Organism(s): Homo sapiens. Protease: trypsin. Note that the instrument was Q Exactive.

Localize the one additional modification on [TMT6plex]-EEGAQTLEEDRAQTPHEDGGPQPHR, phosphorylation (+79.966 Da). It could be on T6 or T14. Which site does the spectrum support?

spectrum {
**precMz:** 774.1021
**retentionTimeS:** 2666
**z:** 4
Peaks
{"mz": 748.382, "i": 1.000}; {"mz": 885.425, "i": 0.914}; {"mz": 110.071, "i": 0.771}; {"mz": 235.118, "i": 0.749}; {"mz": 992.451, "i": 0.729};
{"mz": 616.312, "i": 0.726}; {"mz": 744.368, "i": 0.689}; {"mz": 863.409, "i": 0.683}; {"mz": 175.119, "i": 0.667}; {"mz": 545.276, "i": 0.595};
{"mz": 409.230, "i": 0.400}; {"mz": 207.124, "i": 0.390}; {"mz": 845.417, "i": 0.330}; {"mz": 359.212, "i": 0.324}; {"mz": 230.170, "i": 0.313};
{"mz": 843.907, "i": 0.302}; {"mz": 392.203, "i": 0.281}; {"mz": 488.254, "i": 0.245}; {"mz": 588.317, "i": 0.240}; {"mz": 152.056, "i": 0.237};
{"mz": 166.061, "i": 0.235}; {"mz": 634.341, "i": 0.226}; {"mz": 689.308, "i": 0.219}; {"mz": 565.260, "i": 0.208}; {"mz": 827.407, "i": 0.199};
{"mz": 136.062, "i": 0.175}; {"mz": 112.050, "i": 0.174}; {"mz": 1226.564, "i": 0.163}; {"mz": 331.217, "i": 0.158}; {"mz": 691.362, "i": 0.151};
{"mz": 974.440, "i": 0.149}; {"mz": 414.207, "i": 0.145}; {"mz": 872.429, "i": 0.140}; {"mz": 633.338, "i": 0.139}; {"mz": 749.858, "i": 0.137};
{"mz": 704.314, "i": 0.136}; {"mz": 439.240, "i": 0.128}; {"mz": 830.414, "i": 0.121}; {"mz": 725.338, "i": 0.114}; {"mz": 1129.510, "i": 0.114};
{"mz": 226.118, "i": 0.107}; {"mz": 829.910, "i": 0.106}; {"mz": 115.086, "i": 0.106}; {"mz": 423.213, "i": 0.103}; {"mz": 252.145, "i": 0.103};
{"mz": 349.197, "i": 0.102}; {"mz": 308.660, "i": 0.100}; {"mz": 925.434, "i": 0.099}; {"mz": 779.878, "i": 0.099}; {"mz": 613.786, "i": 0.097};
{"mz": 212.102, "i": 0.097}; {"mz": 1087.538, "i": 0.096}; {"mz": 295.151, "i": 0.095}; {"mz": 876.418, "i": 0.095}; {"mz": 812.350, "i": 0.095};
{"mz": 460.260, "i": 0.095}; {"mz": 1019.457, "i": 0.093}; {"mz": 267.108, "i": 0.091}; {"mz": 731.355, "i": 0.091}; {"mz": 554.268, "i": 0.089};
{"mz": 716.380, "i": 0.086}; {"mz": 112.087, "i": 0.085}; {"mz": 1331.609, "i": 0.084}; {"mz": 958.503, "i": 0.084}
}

Looking at b12^2+ at 779.878, b13^2+ at 843.907 and b8 at 1087.538, the match is with T14, not with T6. Result: site T14, [TMT6plex]-EEGAQTLEEDRAQT[Phospho]PHEDGGPQPHR.

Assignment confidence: 0.99
Interpreted peaks: y7 at 748.382, b14-H3PO4^2+ at 885.425, imm H at 110.071, PH internal at 235.118, y9 at 992.451, b4 at 616.312, b5 at 744.368, y8 at 863.409, y1 at 175.119, b3 at 545.276, y3 at 409.230, PH-CO internal at 207.124, b6 at 845.417, b1 at 359.212, whole tag at 230.170, b13^2+ at 843.907, y3-NH3 at 392.203, b2 at 488.254, a4 at 588.317, y5 at 634.341, y10^2+ at 565.260, b6-H2O at 827.407, y11 at 1226.564, a1 at 331.217, y6 at 691.362, y9-H2O at 974.440, y10 at 1129.510, PQ internal at 226.118, b12^2+ at 779.878, y11^2+ at 613.786, GGP internal at 212.102, b8 at 1087.538, y2-NH3 at 295.151, a2 at 460.260, y18-H3PO4^2+ at 1019.457, HE internal at 267.108, y7-NH3 at 731.355, a5 at 716.380, imm R-NH3 at 112.087, b10 at 1331.609, b7 at 958.503